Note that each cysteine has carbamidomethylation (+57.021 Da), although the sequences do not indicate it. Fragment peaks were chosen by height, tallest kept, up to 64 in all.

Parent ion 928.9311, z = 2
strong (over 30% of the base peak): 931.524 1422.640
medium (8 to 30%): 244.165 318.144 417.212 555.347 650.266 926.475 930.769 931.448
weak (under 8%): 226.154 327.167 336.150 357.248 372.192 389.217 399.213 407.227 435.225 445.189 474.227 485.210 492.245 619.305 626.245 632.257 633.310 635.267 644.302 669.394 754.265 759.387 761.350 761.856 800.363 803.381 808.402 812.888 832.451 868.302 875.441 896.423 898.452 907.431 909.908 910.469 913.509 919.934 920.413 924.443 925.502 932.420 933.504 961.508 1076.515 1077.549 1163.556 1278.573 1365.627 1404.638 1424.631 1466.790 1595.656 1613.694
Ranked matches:
- FSTVGSDSDEYNPTLPK, probability 99%
Modified residues: none
Elemental formula: C81H121N19O31
Theoretical neutral mass: 1855.8476 Da
Mass error: +0.0 ppm
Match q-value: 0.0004
Protein match: D-3-phosphoglycerate dehydrogenase 2, chloroplastic (PGDH2, O04130)
Taxon: Arabidopsis thaliana
Order not shown by the fragments: F1-T3, P13-T14, P16-K17
Interpreted peaks:
226.154: y2-H2O
244.165: y2
318.144: b3-H2O
336.150: b3
357.248: y3
407.227: a4
417.212: b4-H2O
435.225: b4
474.227: b5-H2O
492.245: b5
555.347: y5
669.394: y6
761.350: y14 2+
761.856: y14 2+ M+1
803.381: y15-NH3 2+
832.451: y7
919.934: prec-H2O 2+
920.413: prec-NH3 2+
961.508: y8
1076.515: y9
1163.556: y10
1278.573: y11
1365.627: y12
1404.638: y13-H2O
1422.640: y13
1595.656: b15-H2O
1613.694: b15

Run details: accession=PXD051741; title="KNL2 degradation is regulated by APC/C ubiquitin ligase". The origin of the sample is Arabidopsis thaliana. Experimental condition: extract: IgG bead affinity purification, in-gel tryptic digest. The protease here was trypsin. Instrument: maXis.